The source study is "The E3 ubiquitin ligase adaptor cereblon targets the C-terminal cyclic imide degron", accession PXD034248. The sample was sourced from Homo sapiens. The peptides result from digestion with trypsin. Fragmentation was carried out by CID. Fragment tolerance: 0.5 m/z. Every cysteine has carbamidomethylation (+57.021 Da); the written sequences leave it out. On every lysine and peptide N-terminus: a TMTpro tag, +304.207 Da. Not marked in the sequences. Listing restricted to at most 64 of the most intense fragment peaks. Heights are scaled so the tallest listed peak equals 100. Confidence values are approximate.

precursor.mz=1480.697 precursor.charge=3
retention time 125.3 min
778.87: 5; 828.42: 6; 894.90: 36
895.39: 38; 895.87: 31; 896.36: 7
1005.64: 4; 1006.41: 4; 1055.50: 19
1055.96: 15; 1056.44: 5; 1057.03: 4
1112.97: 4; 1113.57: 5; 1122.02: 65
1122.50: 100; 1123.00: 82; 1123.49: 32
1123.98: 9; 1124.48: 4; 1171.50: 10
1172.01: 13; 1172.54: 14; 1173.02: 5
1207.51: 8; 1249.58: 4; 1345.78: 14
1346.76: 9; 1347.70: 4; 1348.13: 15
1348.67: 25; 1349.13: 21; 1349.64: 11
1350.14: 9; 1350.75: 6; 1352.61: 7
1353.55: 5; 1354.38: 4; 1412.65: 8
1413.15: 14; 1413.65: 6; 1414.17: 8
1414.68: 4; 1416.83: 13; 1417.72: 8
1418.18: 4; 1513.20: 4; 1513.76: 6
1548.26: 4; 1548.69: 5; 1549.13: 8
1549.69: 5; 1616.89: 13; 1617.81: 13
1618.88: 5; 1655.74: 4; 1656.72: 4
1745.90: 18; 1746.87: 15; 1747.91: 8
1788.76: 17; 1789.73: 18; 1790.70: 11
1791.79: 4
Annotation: y12 1352.61, y16 1788.76, y16^2 894.90, y20^2 1122.02, y21^2 +V 1172.01, y25^2 1348.13, y26^2 +E 1412.65, y29^2 +AAE 1548.26, b10 1345.78, b11 +A 1416.83, b13 +AE 1616.89, b14 +E 1745.90, b10 13C 1346.76, y12 13C 1353.55, b11 13C 1417.72, b13 13C 1617.81, b14 13C 1746.87, y16 13C 1789.73
Candidate: LGLGIDEDEVAAEEPNAAVPDEIPPLEGDEDASRMEEVD
Confidence: 60%
Competing matches: none